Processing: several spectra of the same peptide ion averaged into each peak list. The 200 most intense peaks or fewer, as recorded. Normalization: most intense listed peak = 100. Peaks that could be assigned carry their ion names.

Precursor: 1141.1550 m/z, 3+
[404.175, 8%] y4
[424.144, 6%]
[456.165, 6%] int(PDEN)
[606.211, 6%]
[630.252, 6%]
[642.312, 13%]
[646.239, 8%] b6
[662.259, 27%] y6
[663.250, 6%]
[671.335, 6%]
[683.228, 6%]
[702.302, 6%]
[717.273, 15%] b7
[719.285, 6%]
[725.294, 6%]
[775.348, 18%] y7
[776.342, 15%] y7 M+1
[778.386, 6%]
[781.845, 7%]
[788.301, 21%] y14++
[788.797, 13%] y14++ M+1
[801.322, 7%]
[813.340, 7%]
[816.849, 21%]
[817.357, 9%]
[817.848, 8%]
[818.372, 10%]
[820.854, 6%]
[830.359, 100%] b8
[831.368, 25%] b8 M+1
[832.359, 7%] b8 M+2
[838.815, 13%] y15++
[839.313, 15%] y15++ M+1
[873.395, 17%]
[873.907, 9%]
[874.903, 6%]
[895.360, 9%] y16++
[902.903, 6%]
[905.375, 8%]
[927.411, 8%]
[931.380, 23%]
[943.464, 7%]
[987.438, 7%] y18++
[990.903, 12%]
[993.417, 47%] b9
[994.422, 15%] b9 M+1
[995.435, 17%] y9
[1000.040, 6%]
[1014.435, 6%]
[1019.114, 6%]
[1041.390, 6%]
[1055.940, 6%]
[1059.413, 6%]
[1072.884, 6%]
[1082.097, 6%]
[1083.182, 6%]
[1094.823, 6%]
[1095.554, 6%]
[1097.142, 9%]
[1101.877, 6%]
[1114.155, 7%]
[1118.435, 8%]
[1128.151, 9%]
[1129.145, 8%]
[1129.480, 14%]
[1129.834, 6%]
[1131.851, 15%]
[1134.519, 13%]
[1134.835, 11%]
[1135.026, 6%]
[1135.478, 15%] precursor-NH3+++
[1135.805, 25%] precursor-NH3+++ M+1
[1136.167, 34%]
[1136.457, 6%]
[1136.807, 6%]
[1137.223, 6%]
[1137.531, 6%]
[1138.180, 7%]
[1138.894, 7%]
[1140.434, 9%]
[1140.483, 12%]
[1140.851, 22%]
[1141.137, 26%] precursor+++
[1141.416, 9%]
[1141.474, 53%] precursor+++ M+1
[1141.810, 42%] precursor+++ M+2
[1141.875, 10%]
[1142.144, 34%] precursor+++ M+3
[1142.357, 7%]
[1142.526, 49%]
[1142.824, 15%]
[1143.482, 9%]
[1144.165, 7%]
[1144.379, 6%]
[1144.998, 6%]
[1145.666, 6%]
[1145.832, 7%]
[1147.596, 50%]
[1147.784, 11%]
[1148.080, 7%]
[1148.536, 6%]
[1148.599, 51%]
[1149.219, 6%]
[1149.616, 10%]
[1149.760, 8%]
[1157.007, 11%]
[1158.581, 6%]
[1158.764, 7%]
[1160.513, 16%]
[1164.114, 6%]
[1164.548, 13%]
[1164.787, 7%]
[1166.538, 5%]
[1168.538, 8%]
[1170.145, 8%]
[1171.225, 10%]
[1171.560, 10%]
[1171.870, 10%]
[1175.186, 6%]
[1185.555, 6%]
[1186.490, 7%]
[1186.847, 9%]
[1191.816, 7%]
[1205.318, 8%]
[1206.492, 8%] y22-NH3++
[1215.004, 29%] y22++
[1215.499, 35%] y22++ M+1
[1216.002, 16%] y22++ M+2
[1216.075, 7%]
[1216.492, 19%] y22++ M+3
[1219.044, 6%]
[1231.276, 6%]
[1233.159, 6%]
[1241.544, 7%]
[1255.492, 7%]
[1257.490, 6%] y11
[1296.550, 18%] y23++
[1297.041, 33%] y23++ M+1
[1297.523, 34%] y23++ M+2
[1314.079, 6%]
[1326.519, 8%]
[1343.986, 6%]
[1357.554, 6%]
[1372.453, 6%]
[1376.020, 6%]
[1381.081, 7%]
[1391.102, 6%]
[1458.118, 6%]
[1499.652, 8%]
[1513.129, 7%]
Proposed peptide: EGAC(cam)DLAIYPDENIAITSC(cam)AM(ox)DGYLEEGGDR, very likely, 90%
Mods: carbamidomethylation on C4, carbamidomethylation on C19 and oxidation on M21
Formula: C141H217N37O56S3
Theoretical neutral mass: 3420.4432 Da
Share of listed intensity explained: 42%
Residues whose order the peaks leave open: E1-L6, P10-N13, I14-A15, S18-A20, M21-D22, G23-Y24, G28-R31

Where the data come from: This sample is of Zea mays origin. The experiment used CID for fragmentation.